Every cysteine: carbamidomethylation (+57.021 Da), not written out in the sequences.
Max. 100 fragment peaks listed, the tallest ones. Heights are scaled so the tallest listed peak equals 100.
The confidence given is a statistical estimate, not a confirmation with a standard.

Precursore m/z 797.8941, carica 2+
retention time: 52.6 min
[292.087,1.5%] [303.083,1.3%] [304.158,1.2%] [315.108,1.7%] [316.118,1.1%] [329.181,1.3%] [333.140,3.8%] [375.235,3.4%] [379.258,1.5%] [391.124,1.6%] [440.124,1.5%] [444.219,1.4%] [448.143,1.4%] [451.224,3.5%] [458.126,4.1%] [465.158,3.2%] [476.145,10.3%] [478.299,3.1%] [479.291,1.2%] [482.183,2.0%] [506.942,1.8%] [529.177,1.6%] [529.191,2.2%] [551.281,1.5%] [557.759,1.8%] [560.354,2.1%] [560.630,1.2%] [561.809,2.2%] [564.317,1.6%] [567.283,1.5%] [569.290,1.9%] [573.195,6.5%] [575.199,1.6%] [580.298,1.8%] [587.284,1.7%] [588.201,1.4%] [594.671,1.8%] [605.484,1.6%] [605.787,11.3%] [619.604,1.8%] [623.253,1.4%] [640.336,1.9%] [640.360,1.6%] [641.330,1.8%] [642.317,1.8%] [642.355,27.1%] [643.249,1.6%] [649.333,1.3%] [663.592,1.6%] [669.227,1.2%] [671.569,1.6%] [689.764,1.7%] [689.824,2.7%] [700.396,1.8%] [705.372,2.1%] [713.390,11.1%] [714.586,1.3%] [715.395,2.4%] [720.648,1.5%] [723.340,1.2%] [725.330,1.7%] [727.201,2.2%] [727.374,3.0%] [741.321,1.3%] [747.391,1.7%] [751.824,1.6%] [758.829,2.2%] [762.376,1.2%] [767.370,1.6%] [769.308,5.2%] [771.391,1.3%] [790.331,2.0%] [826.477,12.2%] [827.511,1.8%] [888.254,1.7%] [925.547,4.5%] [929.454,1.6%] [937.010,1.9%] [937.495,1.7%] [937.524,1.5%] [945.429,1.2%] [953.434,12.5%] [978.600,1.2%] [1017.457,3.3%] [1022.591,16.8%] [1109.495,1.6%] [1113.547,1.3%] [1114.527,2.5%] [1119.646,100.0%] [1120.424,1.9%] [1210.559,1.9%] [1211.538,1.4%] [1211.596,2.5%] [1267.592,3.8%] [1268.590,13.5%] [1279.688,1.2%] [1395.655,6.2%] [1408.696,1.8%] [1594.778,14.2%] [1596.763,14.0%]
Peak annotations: 304.158 = y2 | 642.355 = y5 | 713.390 = y6 | 826.477 = y7 | 925.547 = y8 | 1022.591 = y9 | 1119.646 = y10 | 1279.688 = y11 | 640.336 = y11²⁺ | 1408.696 = y12 | 316.118 = b3 | 476.145 = b4 | 573.195 = b5 | 769.308 = b7 | 953.434 = b9 | 458.126 = b4-H2O | 741.321 = a7 | 1594.778 = precursor | 478.299 = PPVLA internal
Proposed peptide: GEECPPVLAPQLER
Chance of being right: 0.99
Chemical formula: C68H111N19O23S | Theoretical neutral mass: 1593.7821 Da | Mass error: -5.3 ppm | Explained intensity: 56% | Bonds covered: 9 of 13 | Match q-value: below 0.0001 | Protein: NLR family pyrin domain containing 8 (NLRP8, E1BL33) | Residues: 833-846 | Stretches of unproven order: G1-E2, P10-L12, E13-R14
Further peaks fit a co-eluting peptide: TVQGPPSSDYIFER, 2+, precursor 798.39. Ions: 329.181 = b3 | 727.374 = y5 | 1267.592 = y11 | 1395.655 = y12

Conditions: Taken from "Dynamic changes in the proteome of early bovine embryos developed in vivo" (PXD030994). Species of origin: Bos taurus. Proteins were subjected to digestion with trypsin. For these measurements the instrument was timsTOF Pro.